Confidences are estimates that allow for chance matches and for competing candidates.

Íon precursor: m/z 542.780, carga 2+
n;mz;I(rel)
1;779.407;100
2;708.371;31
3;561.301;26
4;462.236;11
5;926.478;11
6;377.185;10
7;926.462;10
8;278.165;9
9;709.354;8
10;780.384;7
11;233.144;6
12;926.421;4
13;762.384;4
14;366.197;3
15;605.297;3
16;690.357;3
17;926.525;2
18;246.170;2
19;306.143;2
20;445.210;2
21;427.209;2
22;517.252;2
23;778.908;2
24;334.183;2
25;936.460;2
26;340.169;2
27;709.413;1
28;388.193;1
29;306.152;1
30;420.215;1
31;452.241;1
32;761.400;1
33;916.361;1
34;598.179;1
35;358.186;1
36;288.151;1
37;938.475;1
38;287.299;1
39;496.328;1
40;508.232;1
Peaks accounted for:
462.24: y4
561.30: y5
708.37: y6
779.41: y7
926.48: y8
306.14: b2
377.19: b3
445.21: y4-17
690.36: y6-18
761.40: y7-18
762.38: y7-17
Ranked matches:
1) (+57.02)-TFAFVSEAR: 80%
Measured neutral mass: 1083.545 Da

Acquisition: Derived from Mus musculus. The sample: material: zona pellucida from MII oocytes. The digest was prepared with trypsin.